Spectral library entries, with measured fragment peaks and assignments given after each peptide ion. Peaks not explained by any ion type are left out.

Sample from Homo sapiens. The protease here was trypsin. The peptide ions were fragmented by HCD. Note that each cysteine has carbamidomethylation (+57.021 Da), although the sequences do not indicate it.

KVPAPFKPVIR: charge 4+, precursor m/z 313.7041
[120.081, 3] = immonium F
[141.102, 1] = internal PA-CO
[169.098, 1] = internal PA
[169.134, 3] = internal VP-CO
[175.119, 9] = y1
[197.129, 5] = internal VP
[200.175, 1] = a2
[210.160, 16] = b2-H2O
[211.144, 4] = b2-NH3
[217.134, 31] = internal PF-CO
[228.171, 9] = b2
[245.129, 14] = internal PF
[271.177, 4] = y2-NH3
[276.171, 11] = internal FK
[286.185, 4] = y7^3
[288.203, 7] = y2
[297.229, 8] = a3
[307.213, 1] = b3-H2O
[308.197, 23] = b3-NH3
[310.213, 2] = internal PVI
[325.224, 35] = b3
[368.266, 3] = a4
[373.223, 4] = internal PFK
[379.234, 5] = b4-NH3
[380.244, 3] = y6^2
[387.272, 3] = y3
[396.261, 8] = b4
[428.775, 18] = y7^2
[467.299, 4] = y4-NH3
[484.325, 100] = y4
[612.420, 30] = y5
[759.488, 13] = y6
Chance of being right: 99%